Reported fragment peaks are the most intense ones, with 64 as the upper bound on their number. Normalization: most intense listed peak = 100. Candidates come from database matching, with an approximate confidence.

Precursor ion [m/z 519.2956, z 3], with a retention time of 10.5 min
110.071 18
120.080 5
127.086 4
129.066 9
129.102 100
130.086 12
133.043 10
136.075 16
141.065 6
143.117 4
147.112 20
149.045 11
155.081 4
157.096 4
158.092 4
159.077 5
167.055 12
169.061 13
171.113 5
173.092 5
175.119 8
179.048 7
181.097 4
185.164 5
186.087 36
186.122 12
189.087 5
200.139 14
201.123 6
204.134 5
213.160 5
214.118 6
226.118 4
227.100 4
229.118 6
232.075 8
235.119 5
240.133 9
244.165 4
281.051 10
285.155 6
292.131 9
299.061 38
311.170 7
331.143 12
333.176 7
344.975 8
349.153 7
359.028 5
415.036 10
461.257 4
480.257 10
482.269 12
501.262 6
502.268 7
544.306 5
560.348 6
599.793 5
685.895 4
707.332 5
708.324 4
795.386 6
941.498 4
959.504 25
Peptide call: GQVLAKPGSVHPHKT
Probability: 0.80
Next best: another sequence or form (prob. 0.20)
Matched peaks:
186.087,b2
959.504,y9
110.071,immonium H
169.061,b2-NH3
482.269,y4
480.257,y9²⁺
285.155,b3
544.306,y10²⁺
941.498,y9-H2O
685.895,y13²⁺
158.092,a2

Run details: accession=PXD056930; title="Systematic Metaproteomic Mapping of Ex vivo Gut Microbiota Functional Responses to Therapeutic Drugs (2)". Sample details: organism: human gut metagenome; material: feces (ex vivo cultured gut microbiota). Digestion of the proteins employed trypsin. Precursors were fragmented using HCD; instrument: Orbitrap Exploris 480.